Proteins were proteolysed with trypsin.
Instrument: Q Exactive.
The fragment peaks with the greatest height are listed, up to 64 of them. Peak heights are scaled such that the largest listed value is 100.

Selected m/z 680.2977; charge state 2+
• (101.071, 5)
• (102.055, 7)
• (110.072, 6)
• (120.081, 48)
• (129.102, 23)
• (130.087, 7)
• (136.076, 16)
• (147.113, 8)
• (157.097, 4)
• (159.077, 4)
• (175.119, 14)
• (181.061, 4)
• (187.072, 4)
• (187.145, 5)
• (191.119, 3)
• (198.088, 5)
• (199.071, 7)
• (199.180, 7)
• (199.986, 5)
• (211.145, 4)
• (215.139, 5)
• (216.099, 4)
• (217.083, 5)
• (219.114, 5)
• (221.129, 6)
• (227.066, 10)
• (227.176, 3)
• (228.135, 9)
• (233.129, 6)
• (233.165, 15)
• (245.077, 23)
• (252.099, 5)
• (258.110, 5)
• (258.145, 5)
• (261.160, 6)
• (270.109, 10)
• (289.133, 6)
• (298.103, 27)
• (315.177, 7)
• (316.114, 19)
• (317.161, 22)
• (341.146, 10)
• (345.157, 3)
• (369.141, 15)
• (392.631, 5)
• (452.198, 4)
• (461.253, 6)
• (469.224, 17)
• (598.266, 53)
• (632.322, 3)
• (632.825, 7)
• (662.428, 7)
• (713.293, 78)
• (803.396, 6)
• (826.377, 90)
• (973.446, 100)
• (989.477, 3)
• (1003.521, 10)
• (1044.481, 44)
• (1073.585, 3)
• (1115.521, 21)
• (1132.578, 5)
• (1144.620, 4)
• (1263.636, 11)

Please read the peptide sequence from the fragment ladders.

The uncharged mass of the precursor at m/z 680.2977 (2+) is 1358.581 Da.

Starting from water plus a proton (19.018), the y series reads from the C-terminus:
y1 175.119: +156.101 = R
y3 469.224: +294.105 = perhaps F + M(+15.99), or M + Y (order unknown)
y4 598.266: +129.042 = E
y5 713.293: +115.027 = D
y6 826.377: +113.084 = L/I
y7 973.446: +147.069 = F
y8 1044.481: +71.035 = A
y9 1115.521: +71.040 = A
From the final y ion to the full peptide (MH+): 244.07 = perhaps D + E (order unknown)

Stepping through the b ions from the N-terminus, beginning from a proton (1.007):
b2 245.077: +244.070 = perhaps D + E, or M(+15.99) + P (order unknown)
b3 316.114: +71.037 = A

Sequence with mass gaps: [244.070]AAFLDE[294.105]R. L stands for leucine or isoleucine, which have the same mass.

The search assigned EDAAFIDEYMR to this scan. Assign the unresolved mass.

ED accounts for the 244.070 gap (calc. 244.070).
YM accounts for the 294.105 gap (calc. 294.104).
The peptide's calculated mass is 1358.581 Da.

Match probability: 99%
Peak identities: 102.055 is a1 | 120.081 is imm F | 136.076 is imm Y | 159.077 is internal DA-CO | 175.119 is y1 | 187.072 is internal DA | 191.119 is internal AF-CO | 217.083 is a2 | 219.114 is internal AF | 227.066 is b2-H2O | 233.165 is internal FI-CO | 245.077 is b2 | 258.110 is internal DAA | 261.160 is internal FI | 289.133 is y2-NH3 | 298.103 is b3-H2O | 316.114 is b3 | 369.141 is b4-H2O | 452.198 is y3-NH3 | 469.224 is y3 | 598.266 is y4 | 713.293 is y5 | 826.377 is y6 | 973.446 is y7 | 1044.481 is y8 | 1115.521 is y9
Probable second peptide in the scan: GGTFLLNAPYGKDEIWQK, 3+, precursor 679.69. Ions: 147.113 is y1 | 216.099 is b3 | 461.253 is y3 | 1003.521 is y8 | 1263.636 is y10